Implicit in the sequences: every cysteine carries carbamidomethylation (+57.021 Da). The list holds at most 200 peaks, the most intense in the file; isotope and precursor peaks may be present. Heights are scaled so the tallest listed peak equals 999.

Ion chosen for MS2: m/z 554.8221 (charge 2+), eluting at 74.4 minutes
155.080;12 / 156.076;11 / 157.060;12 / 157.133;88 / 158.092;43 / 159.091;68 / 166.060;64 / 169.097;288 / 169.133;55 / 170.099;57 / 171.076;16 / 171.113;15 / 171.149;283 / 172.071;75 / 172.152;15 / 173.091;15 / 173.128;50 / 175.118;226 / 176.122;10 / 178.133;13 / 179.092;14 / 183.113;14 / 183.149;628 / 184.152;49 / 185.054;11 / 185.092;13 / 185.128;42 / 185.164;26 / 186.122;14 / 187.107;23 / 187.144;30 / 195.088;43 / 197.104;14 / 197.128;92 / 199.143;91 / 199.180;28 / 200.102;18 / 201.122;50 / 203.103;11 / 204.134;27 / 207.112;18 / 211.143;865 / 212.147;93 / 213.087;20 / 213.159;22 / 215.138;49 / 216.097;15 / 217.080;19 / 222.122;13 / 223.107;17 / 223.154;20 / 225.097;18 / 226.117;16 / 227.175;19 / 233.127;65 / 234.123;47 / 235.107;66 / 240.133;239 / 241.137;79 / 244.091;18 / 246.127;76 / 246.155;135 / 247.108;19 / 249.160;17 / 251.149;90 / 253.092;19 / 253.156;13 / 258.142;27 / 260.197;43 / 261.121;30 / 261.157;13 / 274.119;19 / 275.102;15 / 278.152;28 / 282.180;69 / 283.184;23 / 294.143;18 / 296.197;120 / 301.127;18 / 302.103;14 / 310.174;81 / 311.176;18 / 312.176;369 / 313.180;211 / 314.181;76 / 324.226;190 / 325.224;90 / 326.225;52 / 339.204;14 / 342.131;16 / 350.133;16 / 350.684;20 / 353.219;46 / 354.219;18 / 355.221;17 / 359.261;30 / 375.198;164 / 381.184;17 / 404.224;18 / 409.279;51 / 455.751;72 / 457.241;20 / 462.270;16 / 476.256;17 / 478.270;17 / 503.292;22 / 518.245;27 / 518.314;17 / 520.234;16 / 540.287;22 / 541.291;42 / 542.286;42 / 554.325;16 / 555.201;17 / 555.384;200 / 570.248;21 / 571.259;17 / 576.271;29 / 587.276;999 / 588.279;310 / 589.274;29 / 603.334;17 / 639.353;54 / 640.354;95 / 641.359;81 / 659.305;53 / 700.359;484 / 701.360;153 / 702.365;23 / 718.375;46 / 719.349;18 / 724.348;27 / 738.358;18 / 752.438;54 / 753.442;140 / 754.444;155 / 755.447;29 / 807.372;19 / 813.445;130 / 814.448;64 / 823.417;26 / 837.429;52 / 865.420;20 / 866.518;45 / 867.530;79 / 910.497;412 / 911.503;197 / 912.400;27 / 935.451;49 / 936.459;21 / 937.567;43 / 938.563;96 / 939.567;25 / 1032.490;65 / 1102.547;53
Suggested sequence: VVPIIPDEAR (0.99)
Precursor mass error: +0.8 ppm
Intensity explained: 37%
Bond coverage: 7 of 9
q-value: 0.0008
Matched peaks:
- 158.092: y1-NH3
- 171.149: a2
- 172.152: a2 isotope
- 175.118: y1
- 176.122: y1 isotope
- 199.143: b2
- 246.155: y2
- 294.143: y5^2+
- 296.197: b3
- 324.226: internal-PII
- 342.131: internal-PDE
- 350.684: y6^2+
- 375.198: y3
- 409.279: b4
- 455.751: y8^2+
- 570.248: y5-NH3
- 587.276: y5
- 588.279: y5 isotope
- 700.359: y6
- 701.360: y6 isotope
- 702.365: y6 2nd isotope
- 813.445: y7
- 814.448: y7 isotope
- 910.497: y8
- 911.503: y8 isotope

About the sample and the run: The digestion used trypsin. The instrument was Q Exactive.